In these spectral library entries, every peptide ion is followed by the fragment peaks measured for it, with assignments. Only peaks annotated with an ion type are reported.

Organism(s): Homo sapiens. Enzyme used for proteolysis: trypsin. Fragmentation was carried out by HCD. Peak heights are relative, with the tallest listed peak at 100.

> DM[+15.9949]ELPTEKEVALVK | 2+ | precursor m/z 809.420
129.102(16%) [y1-H2O+]
130.086(8%) [y1-NH3+]
147.112(17%) [y1+]
199.070(16%) [b2-CH4SO+]
246.180(15%) [y2+]
263.068(62%) [b2+]
328.112(31%) [b3-CH4SO+]
364.115(6%) [a3+]
374.099(11%) [b3-H2O+]
392.110(100%) [b3+]
430.300(9%) [y4+]
441.196(7%) [b4-CH4SO+]
456.243(8%) [PTEK internal]
477.198(6%) [a4+]
505.192(9%) [b4+]
529.367(8%) [y5+]
557.326(25%) [y10++]
585.283(9%) [PTEKE internal]
658.410(7%) [y6+]
684.353(15%) [PTEKEV internal]
777.420(6%) [precursor-CH4SO++]
786.504(7%) [y7+]
1016.588(8%) [y9+]
1113.645(79%) [y10+]
Posterior probability: 99%